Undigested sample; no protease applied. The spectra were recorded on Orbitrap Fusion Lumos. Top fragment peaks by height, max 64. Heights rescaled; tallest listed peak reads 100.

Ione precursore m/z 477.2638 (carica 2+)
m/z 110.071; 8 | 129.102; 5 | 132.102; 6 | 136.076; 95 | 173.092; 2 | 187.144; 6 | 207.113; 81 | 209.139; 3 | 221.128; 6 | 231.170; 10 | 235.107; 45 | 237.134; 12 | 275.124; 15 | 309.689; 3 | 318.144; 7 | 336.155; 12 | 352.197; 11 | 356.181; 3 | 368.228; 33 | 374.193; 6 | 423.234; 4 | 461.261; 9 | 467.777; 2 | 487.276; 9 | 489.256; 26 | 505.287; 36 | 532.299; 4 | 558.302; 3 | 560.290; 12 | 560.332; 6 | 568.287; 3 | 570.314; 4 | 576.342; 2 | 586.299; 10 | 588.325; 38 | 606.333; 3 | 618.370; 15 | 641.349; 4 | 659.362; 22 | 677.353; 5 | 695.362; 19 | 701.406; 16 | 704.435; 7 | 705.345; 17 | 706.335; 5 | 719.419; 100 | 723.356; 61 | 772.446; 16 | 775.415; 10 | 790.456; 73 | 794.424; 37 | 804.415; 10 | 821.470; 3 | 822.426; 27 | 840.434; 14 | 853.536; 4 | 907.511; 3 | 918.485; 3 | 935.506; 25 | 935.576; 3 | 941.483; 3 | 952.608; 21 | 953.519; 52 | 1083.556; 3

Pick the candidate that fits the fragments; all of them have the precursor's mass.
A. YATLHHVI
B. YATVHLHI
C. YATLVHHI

Option: A; peptide: YATLHHVI. b and y ions matched in the spectrum: 13 for A, 8 for B and 9 for C.

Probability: 99%
Peak assignments:
m/z 110.071: immonium H
m/z 132.102: y1
m/z 136.076: immonium Y
m/z 173.092: internal AT
m/z 207.113: a2
m/z 209.139: internal HV-CO
m/z 231.170: y2
m/z 235.107: b2
m/z 237.134: internal HV
m/z 275.124: internal HH
m/z 309.689: y5 2+
m/z 318.144: b3-H2O
m/z 336.155: b3
m/z 352.197: internal TLH
m/z 368.228: y3
m/z 374.193: internal HHV
m/z 423.234: internal ATLH
m/z 487.276: y4-H2O
m/z 489.256: internal TLHH
m/z 505.287: y4
m/z 558.302: a5
m/z 568.287: b5-H2O
m/z 586.299: b5
m/z 618.370: y5
m/z 695.362: a6
m/z 701.406: y6-H2O
m/z 705.345: b6-H2O
m/z 719.419: y6
m/z 723.356: b6
m/z 772.446: y7-H2O
m/z 790.456: y7
m/z 794.424: a7
m/z 804.415: b7-H2O
m/z 822.426: b7
m/z 953.519: precursor